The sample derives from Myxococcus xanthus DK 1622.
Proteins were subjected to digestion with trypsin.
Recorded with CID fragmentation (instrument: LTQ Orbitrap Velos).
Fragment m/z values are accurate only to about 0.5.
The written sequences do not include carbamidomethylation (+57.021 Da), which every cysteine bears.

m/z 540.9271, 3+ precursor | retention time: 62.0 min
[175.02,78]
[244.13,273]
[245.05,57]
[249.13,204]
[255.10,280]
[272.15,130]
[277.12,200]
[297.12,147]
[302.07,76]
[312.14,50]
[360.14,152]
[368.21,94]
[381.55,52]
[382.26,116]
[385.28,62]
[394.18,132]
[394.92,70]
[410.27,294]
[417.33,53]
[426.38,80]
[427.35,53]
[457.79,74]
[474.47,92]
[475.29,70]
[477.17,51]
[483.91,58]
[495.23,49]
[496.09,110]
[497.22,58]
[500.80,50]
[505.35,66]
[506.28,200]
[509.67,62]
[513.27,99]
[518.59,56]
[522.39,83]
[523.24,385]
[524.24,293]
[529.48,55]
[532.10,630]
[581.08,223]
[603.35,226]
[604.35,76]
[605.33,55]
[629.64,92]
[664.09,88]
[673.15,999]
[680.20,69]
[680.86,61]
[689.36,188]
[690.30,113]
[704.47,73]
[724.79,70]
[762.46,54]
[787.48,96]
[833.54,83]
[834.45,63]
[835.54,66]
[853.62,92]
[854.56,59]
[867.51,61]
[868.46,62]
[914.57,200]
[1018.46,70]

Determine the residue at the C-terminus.
K, that is, lysine.

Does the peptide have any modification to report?
No, nothing to report.

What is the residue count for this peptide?
It contains 14 residues.

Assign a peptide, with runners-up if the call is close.
YLSPHYDAAPFDPK
Confidence: confident, 99%
Close rivals: n/a

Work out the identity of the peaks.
{"244.13": "y2", "249.13": "a2", "277.12": "b2", "474.47": "b8(2+)", "506.28": "y4", "509.67": "b9(2+)", "581.08": "y10(2+)", "603.35": "y5", "604.35": "y5 M+1", "629.64": "y11(2+)", "673.15": "y12(2+)", "689.36": "b12(2+)", "1018.46": "b9"}

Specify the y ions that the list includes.
y2, y4, y5, y10, y11 and y12.

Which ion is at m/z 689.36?
m/z 689.36 is identified as b12(2+), representing the first 12 residues (YLSPHYDAAPFD), charge 2+.

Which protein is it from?
Leucine--tRNA ligase (leuS, Q1D366), residues 518 to 531.

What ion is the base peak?
The ion at m/z 673.15 is y12(2+), corresponding to the last 12 residues (SPHYDAAPFDPK), charge 2+.